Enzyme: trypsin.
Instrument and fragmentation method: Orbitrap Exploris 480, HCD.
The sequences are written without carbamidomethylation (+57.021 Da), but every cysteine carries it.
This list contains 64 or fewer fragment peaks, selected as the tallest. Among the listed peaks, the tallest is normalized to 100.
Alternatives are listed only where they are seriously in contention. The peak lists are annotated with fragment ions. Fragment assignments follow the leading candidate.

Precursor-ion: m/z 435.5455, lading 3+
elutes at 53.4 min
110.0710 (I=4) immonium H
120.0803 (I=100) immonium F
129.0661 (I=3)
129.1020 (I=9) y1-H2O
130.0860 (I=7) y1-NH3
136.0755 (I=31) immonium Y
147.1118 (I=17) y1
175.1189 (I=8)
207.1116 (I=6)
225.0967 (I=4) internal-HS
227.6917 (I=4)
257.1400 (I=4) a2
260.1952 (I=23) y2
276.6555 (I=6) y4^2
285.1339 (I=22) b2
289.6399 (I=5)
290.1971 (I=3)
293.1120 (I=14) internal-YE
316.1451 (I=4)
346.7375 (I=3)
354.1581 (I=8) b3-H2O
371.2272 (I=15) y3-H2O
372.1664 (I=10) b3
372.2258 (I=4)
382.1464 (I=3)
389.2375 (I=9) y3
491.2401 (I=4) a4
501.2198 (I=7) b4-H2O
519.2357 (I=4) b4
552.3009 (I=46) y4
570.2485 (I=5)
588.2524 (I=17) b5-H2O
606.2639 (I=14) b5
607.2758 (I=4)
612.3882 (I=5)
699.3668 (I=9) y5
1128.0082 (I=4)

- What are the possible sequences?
  FHSFSFYELK (confident)

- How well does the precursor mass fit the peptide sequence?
  The computed m/z is 435.5485; the error is therefore -6.9 ppm.

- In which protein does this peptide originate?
  Interleukin-1 receptor-associated kinase 4 (IRAK4, Q9NWZ3), residues 165 to 174.